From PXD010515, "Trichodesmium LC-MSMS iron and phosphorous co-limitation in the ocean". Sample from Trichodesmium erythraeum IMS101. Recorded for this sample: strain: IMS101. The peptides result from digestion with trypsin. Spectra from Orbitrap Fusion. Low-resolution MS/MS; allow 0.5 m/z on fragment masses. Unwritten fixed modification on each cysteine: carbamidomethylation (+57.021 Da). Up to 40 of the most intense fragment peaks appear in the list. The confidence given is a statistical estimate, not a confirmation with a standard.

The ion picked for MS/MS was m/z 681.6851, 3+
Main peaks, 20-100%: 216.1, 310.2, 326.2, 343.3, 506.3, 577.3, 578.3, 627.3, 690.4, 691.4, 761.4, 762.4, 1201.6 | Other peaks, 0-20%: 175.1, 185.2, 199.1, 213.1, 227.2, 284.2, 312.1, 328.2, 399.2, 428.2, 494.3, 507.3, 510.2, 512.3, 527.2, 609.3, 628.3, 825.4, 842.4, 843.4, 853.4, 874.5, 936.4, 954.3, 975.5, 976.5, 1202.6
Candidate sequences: {"TNPDVSLDPETLALAYPAR": "99%"}
PTMs: none
Chemical formula: C90H143N23O31
Calculated mass: 2042.0320 Da
Bonds covered: 12 of 18
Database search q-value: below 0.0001
Protein: Photosystem II extrinsic protein V (psbV, Q111E9)
Neutral mass: 2042.033 Da
Order not shown by the fragments: T1-N2, P3-D4, S6-D8, P9-E10, P17-A18
Matched peaks: [(175.1, "y1"), (199.1, "b2-NH3"), (216.1, "b2"), (326.2, "y3-NH3"), (343.3, "y3"), (428.2, "b4"), (506.3, "y4"), (507.3, "y4+i"), (510.2, "b5-NH3"), (527.2, "b5"), (577.3, "y5"), (578.3, "y5+i"), (690.4, "y6"), (691.4, "y6+i"), (761.4, "y7"), (762.4, "y7+i"), (825.4, "b8-NH3"), (842.4, "b8"), (843.4, "b8+i"), (874.5, "y8"), (975.5, "y9"), (976.5, "y9+i"), (1201.6, "y11"), (1202.6, "y11+i")]